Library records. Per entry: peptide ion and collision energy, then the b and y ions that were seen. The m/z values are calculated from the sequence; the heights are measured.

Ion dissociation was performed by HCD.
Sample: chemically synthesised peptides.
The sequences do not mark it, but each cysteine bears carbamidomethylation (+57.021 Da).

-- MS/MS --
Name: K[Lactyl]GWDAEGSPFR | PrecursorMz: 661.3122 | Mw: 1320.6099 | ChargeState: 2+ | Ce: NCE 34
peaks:
175.119 ... 392 = y1, 258.145 ... 517 = b2, 322.187 ... 60 = y2, 380.169 ... 46 = b6++
419.240 ... 313 = y3, 444.224 ... 372 = b3, 506.272 ... 131 = y4, 559.251 ... 177 = b4
563.294 ... 619 = y5, 630.288 ... 45 = b5, 692.336 ... 390 = y6, 763.373 ... 803 = y7
878.400 ... 999 = y8, 1064.480 ... 613 = y9, 1121.501 ... 854 = y10

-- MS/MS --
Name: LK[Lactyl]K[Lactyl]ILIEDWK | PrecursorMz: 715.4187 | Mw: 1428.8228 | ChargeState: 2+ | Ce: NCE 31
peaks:
147.113 ... 259 = y1, 314.207 ... 999 = b2, 333.192 ... 690 = y2, 402.219 ... 11 = y6++
427.292 ... 236 = b6++, 448.219 ... 231 = y3, 514.324 ... 772 = b3, 558.819 ... 30 = y8++
577.262 ... 373 = y4, 627.408 ... 204 = b4, 642.366 ... 3 = b9++, 658.877 ... 229 = y9++
690.346 ... 364 = y5, 740.492 ... 111 = b5, 803.430 ... 595 = y6, 853.576 ... 34 = b6
916.514 ... 578 = y7, 982.618 ... 4 = b7, 1097.645 ... 5 = b8, 1116.630 ... 801 = y8
1316.746 ... 37 = y9

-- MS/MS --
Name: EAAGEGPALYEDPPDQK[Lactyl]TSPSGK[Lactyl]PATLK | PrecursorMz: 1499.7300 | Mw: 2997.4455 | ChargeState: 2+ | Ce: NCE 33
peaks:
260.197 ... 92 = y2, 361.245 ... 156 = y3, 529.334 ... 999 = y5, 683.299 ... 169 = b8
786.472 ... 86 = y7, 796.384 ... 170 = b9, 898.475 ... 142 = y16++, 970.557 ... 520 = y9
1057.589 ... 256 = y10, 1158.636 ... 178 = y11, 1795.944 ... 379 = y16

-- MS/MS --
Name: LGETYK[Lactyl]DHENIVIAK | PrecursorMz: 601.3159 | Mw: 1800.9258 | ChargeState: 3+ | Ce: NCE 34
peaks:
147.113 ... 530 = y1, 171.113 ... 540 = b2, 218.150 ... 999 = y2, 300.155 ... 131 = b3
331.234 ... 548 = y3, 401.203 ... 33 = b4, 430.302 ... 260 = y4, 462.269 ... 79 = y8++
519.783 ... 97 = y9++, 543.386 ... 47 = y5, 564.266 ... 16 = b5, 619.841 ... 348 = y10++
630.281 ... 216 = b10++, 657.429 ... 106 = y6, 686.823 ... 38 = b11++, 701.372 ... 395 = y11++
736.357 ... 23 = b12++, 751.896 ... 433 = y12++, 786.472 ... 143 = y7, 816.417 ... 167 = y13++
844.928 ... 866 = y14++, 923.531 ... 259 = y8, 1038.558 ... 379 = y9, 1238.674 ... 189 = y10
1259.554 ... 390 = b10, 1372.638 ... 20 = b11, 1401.737 ... 54 = y11, 1471.706 ... 211 = b12

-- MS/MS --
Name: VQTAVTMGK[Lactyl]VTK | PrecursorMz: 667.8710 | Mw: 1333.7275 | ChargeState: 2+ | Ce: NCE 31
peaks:
147.113 ... 98 = y1, 228.134 ... 999 = b2, 248.160 ... 113 = y2, 329.182 ... 288 = b3
347.229 ... 121 = y3, 400.219 ... 145 = b4, 418.731 ... 33 = y7++, 499.287 ... 34 = b5
547.345 ... 23 = y4, 600.335 ... 34 = b6, 604.366 ... 275 = y5, 735.407 ... 231 = y6
836.455 ... 582 = y7, 935.523 ... 274 = y8, 1006.560 ... 317 = y9, 1107.608 ... 584 = y10
1235.666 ... 15 = y11

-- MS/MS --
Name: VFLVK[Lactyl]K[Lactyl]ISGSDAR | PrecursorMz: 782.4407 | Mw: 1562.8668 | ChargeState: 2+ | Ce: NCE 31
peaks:
175.119 ... 314 = y1, 246.156 ... 504 = y2, 247.144 ... 999 = b2, 360.228 ... 593 = b3
361.183 ... 53 = y3, 448.215 ... 163 = y4, 459.297 ... 128 = b4, 505.237 ... 287 = y5
553.296 ... 173 = y9++, 592.269 ... 771 = y6, 602.353 ... 18 = b10++, 602.830 ... 29 = y10++
659.372 ... 17 = y11++, 659.413 ... 77 = b5, 705.353 ... 662 = y7, 859.529 ... 83 = b6
905.469 ... 715 = y8, 972.613 ... 9 = b7, 1059.645 ... 8 = b8, 1105.585 ... 669 = y9
1204.653 ... 256 = y10, 1317.737 ... 279 = y11, 1318.725 ... 94 = b11, 1464.806 ... 5 = y12

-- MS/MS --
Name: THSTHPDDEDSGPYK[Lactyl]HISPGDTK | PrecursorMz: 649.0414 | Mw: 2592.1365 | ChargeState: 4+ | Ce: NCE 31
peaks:
147.113 ... 604 = y1, 239.114 ... 484 = b2, 248.160 ... 999 = y2, 326.146 ... 240 = b3
388.670 ... 73 = b7++, 420.209 ... 29 = y4, 427.194 ... 118 = b4, 427.722 ... 11 = y8++
446.183 ... 119 = b8++, 510.704 ... 125 = b9++, 517.262 ... 418 = y5, 564.253 ... 212 = b5
604.294 ... 558 = y6, 611.734 ... 32 = b11++, 626.263 ... 227 = b16+++, 644.953 ... 24 = y17+++
657.838 ... 68 = y11++, 663.957 ... 65 = b17+++, 677.304 ... 64 = y18+++, 686.349 ... 88 = y12++
688.771 ... 36 = b13++, 717.378 ... 239 = y7, 722.991 ... 198 = y19+++, 729.865 ... 73 = y13++
744.326 ... 23 = b20+++, 770.303 ... 99 = b14++, 782.668 ... 121 = b21+++, 785.684 ... 241 = y21+++
787.378 ... 25 = y14++, 851.900 ... 16 = y15++, 854.437 ... 195 = y8, 870.361 ... 208 = b15++
891.359 ... 8 = b8, 909.413 ... 96 = y16++, 938.890 ... 9 = b16++, 966.927 ... 151 = y17++
1015.453 ... 198 = y18++, 1038.948 ... 9 = b18++, 1054.553 ... 38 = y9, 1083.982 ... 15 = y19++
1115.985 ... 34 = b20++, 1134.506 ... 25 = y20++, 1135.429 ... 10 = b10, 1173.499 ... 40 = b21++
1279.482 ... 13 = b12, 1314.669 ... 18 = y11, 1539.598 ... 15 = b14

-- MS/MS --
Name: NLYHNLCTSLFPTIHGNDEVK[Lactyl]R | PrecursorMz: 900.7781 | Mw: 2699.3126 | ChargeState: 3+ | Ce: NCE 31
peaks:
175.119 ... 444 = y1, 228.134 ... 422 = b2, 302.177 ... 46 = y4++, 375.235 ... 53 = y2
391.198 ... 629 = b3, 474.303 ... 147 = y3, 513.752 ... 770 = y8++, 528.257 ... 154 = b4
603.346 ... 180 = y4, 642.299 ... 171 = b5, 669.344 ... 842 = y11++, 718.373 ... 55 = y5
730.853 ... 48 = b12++, 755.383 ... 282 = b6, 832.416 ... 310 = y6, 837.919 ... 45 = b14++
842.936 ... 56 = y14++, 889.437 ... 714 = y7, 893.460 ... 291 = y15++, 915.414 ... 36 = b7
1016.462 ... 23 = b8, 1026.496 ... 999 = y8, 1139.580 ... 452 = y9, 1163.550 ... 83 = b20++
1237.100 ... 22 = y20++, 1337.681 ... 255 = y11, 1363.646 ... 14 = b11